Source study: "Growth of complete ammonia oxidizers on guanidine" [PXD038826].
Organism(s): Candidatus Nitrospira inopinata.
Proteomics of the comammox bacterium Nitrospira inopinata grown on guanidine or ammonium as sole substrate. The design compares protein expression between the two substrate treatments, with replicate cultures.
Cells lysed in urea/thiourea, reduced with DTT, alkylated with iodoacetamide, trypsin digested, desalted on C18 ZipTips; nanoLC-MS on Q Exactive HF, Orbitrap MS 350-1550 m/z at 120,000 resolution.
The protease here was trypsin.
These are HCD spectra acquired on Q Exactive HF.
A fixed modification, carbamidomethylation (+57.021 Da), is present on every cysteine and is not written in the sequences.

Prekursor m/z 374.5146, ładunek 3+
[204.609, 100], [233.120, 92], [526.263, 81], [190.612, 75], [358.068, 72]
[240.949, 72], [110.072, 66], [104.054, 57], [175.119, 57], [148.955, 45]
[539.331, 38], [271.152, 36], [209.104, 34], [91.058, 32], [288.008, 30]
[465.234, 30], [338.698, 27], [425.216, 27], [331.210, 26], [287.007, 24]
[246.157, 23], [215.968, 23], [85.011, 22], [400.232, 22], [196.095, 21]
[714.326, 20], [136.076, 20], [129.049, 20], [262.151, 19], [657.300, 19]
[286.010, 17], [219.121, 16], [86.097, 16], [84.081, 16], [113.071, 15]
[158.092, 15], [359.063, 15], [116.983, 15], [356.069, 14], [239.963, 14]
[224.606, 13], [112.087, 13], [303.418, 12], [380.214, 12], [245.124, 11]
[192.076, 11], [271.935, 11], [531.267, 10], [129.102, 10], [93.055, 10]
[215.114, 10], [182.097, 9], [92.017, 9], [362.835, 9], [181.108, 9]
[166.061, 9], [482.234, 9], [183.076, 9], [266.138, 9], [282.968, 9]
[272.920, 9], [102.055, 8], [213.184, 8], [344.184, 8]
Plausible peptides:
1. RNHGMTYSR (prob. 0.99)
PTMs: none | Molecular formula: C45H72N18O14S | Monoisotopic mass: 1120.5196 Da | Matched intensity: 44% | Bonds covered: 7 of 8 | Termini: one end was not made by the enzyme | Residues the ladder does not order: R1-N2
Explained peaks: 104.054 -> M immonium | 110.072 -> H immonium | 112.087 -> R-NH3 immonium | 136.076 -> Y immonium | 158.092 -> y1-NH3 | 175.119 -> y1 | 196.095 -> b3-NH3²⁺ | 204.609 -> b3²⁺ | 224.606 -> b4-NH3²⁺ | 233.120 -> b4²⁺ | 245.124 -> y2-NH3 | 262.151 -> y2 | 271.152 -> b2 | 380.214 -> a3 | 425.216 -> y3 | 465.234 -> b4 | 526.263 -> y4 | 657.300 -> y5 | 714.326 -> y6